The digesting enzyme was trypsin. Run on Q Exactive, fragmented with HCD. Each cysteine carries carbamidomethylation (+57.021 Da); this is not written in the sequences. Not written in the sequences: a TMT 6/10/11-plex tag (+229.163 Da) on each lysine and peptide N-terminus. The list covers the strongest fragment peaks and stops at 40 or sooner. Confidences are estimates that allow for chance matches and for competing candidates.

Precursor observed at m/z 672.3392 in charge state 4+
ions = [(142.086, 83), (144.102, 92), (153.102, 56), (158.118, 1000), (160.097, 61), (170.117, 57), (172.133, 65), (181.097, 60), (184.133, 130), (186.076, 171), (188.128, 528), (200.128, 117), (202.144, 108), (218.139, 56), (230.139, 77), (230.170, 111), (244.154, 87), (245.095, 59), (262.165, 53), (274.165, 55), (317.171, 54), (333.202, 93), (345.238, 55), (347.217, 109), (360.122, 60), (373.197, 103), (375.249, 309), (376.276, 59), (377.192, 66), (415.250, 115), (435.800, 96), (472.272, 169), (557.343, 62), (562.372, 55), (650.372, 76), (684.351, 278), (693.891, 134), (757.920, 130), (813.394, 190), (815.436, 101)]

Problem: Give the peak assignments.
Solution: 376.28 (y1), 435.80 (y3++), 557.34 (y5++), 650.37 (y7++), 693.89 (y8++), 757.92 (y10++), 815.44 (y11++), 415.25 (b2), 472.27 (b3), 684.35 (b5), 813.39 (b6), 360.12 (internal PM[Oxidation]D), 230.17 (tag ion)

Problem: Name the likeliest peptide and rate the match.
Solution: GQGPDEPM[Oxidation]DGASGENEHKK
Chance of being right: 0.99

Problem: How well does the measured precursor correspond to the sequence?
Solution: Expected m/z 672.3391; deviation +0.1 ppm.